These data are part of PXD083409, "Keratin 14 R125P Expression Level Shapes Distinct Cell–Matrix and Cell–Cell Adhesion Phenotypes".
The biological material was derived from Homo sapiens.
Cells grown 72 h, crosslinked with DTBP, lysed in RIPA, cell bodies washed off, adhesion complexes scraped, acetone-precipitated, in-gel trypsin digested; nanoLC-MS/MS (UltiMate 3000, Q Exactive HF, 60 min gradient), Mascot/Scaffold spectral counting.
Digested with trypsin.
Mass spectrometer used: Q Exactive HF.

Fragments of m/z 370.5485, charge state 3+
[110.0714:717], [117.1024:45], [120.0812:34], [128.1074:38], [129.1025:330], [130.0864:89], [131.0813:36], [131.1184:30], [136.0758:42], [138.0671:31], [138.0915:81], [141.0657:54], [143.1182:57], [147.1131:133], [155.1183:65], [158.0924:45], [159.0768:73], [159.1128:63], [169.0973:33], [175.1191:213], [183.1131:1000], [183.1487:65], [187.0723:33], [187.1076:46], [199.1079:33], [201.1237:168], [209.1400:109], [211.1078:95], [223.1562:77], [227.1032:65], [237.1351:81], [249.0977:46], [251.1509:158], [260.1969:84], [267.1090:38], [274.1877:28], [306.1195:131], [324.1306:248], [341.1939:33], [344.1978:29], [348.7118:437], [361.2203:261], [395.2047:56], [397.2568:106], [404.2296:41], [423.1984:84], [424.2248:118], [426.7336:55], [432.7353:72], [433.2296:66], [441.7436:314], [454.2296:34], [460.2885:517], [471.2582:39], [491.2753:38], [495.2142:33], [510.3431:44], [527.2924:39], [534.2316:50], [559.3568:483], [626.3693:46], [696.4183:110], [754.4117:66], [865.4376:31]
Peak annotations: {"y1": 147.11, "y2": 260.20, "y3": 397.26, "y4": 510.34, "y6": 754.41, "y7^2": 441.74, "y8^2": 491.28, "b4": 471.26, "y1-18": 129.10, "y1-17": 130.09, "y7-17": 865.44, "y7-18^2": 432.74, "y7-17^2": 433.23, "b4-17": 454.23, "imm H": 110.07}
ID: KVQDELHLK
Certainty: high, 99%
Modifications: none
Molecular formula: C49H84N14O15
Monoisotopic mass: 1108.6241 Da
Matched intensity: 27%
Bond coverage: 8 of 8
Species: Homo sapiens
Neutral mass: 1108.624 Da
Order not shown by the fragments: none